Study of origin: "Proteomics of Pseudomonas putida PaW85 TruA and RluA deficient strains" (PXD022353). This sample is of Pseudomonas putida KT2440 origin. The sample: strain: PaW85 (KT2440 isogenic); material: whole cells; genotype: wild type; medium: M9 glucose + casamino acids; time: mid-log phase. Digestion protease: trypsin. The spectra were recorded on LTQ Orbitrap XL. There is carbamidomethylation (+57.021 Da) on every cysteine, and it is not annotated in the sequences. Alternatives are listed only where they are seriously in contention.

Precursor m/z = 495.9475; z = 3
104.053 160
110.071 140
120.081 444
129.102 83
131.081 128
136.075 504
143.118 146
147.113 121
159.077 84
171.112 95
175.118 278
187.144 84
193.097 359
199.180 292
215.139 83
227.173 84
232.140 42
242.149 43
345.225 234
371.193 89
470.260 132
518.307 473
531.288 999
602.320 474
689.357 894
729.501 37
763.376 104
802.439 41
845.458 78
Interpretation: AGIEVITISAGELGR
Confidence: 0.99
Alternatives: none
Modified residues: none
Chemical formula: C64H112N18O22
Mass error: +0.5 ppm
Intensity explained: 57%
Cleavages seen: 10 of 14
Source protein: Arginine deiminase (arcA, Q88P52)
Organism: Pseudomonas putida
Residues whose order the peaks leave open: A1-I3, I6-T7, G11-E12
Peaks accounted for: 531.288: y5, 689.357: y7, 602.320: y6, 175.118: y1, 345.225: y3, 143.118: GI-CO internal, 470.260: b5, 131.081: SA-CO internal, 171.112: GI internal, 371.193: b4, 187.144: IT-CO internal, 159.077: SA internal, 215.139: IT internal, 242.149: b3, 232.140: y2, 802.439: y8